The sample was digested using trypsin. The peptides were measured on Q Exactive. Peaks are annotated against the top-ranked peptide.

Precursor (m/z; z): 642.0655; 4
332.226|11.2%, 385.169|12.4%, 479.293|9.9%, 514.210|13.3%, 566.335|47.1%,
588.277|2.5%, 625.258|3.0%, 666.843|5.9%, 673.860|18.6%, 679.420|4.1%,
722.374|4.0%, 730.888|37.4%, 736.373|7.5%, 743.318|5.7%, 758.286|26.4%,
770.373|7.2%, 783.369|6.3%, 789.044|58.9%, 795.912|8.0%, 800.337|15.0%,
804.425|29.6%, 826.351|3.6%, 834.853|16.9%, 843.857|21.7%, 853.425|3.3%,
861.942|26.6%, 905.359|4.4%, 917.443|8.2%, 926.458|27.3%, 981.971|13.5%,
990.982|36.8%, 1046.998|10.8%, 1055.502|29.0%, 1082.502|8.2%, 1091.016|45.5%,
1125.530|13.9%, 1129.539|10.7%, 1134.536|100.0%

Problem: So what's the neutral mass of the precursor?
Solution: Neutral mass: 2564.233 Da; formula: (m/z − 1.00728) × 4.

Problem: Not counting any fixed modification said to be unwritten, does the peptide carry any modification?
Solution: None.

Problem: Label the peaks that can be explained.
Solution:
  332.226 y3
  479.293 y4
  566.335 y5
  673.860 y11++
  679.420 y6
  722.374 y12-NH3++
  730.888 y12++
  789.044 y20+++
  795.912 y13-NH3++
  804.425 y13++
  834.853 b14-NH3++
  853.425 y14-NH3++
  861.942 y14++
  917.443 y15-H2O++
  926.458 y15++
  981.971 y16-H2O++
  990.982 y16++
  1046.998 y17-NH3++
  1055.502 y17++
  1082.502 y18-NH3++
  1091.016 y18++
  1125.530 y19-H2O++
  1134.536 y19++

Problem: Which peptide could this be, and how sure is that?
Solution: SIPSAEEEDFNYRFNSISFKGK
Confidence: 99%
Other contenders: -

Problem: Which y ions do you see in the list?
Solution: y3, y4, y5, y6, y11, y12, y13, y14, y15, y16, y17, y18, y19 and y20.

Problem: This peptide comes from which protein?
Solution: Photosystem II stability/assembly factor HCF136, chloroplastic (HCF136, O82660), residues 134 to 155; the same sequence is also encoded elsewhere (other genes: 3).

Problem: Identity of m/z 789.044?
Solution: Assignment for m/z 789.044: y20+++, i.e. the last 20 residues (PSAEEEDFNYRFNSISFKGK), charge 3+.

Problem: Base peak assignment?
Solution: m/z 1134.536 = y19++; the last 19 residues (SAEEEDFNYRFNSISFKGK), charge 2+.